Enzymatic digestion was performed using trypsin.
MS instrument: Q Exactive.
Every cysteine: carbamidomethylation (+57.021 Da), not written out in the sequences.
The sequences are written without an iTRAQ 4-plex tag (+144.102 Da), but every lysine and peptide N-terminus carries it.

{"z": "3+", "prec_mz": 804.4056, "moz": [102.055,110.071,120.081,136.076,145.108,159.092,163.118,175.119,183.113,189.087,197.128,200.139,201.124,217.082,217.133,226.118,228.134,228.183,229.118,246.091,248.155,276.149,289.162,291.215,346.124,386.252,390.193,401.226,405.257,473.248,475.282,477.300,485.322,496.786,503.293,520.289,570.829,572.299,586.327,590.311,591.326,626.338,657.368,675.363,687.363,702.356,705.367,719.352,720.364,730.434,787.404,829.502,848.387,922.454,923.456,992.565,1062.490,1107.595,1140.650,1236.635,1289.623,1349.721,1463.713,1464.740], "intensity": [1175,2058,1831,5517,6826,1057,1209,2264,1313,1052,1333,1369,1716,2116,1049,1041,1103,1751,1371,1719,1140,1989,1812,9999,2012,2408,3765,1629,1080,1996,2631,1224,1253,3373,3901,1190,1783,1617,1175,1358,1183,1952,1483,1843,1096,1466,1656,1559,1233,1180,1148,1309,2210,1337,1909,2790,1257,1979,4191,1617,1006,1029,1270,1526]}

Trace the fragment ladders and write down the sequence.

The neutral mass of the precursor (m/z 804.4056, 3+) is 2410.195 Da.

In the y series, reading runs from the C-terminus and begins at water plus a proton (19.018):
y1 291.215: +272.197 = K(+144.10)
y3 503.293: +212.078 = a gap (could be D + P, in either order)
y5 730.434: +227.141 = a gap (could be A + R, or L/I + N, or Q + V, in either order)
y6 829.502: +99.068 = V
y7 992.565: +163.063 = Y
y8 1107.595: +115.030 = D
y9 1236.635: +129.040 = E
y10 1349.721: +113.086 = L/I
y11 1464.740: +115.019 = D
From the end of the y ladder to the whole peptide (MH+): 946.46 = a gap, left open

b ladder (N-terminus first), start = proton (1.007):
b1 276.149: +275.142 = M with the terminal +144.10
b2 390.193: +114.044 = N
b4 590.311: +200.118 = a gap (could be L/I + S, or T + V, in either order)
b5 719.352: +129.041 = E
b6 848.387: +129.035 = E
b8 1062.490: +214.103 = a gap (could be D + V, in either order)

The complement of y 1464.740 lies 99.08 from b 848.387: V

These singly charged ions give only part of the sequence: MN<gap 200.118>EEVDLEDYV<gap 227.141><gap 212.078>K. L = Leu or Ile.

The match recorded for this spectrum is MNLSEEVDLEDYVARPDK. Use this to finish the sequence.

Gap 200.118 -> LS (200.116)
Gap 227.141 -> AR (227.138)
Gap 212.078 -> PD (212.080)
Peptide mass: 2410.193 Da (calculated).

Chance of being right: 99%
Assignments: 102.06 immonium E, 136.08 immonium Y, 145.11 tag ion, 183.11 internal-LS-H2O, 189.09 internal-SE-CO, 200.14 internal-NL-CO, 201.12 internal-LS, 217.08 internal-SE, 228.13 internal-NL, 229.12 internal-EV, 248.16 a1, 276.15 b1, 291.22 y1, 346.12 internal-SEE, 390.19 b2, 475.28 a3, 496.79 y7(2+), 503.29 y3, 572.30 b4-H2O, 590.31 b4, 675.36 y10(2+), 719.35 b5, 730.43 y5, 829.50 y6, 848.39 b6, 992.57 y7, 1062.49 b8, 1107.60 y8, 1236.64 y9, 1349.72 y10, 1464.74 y11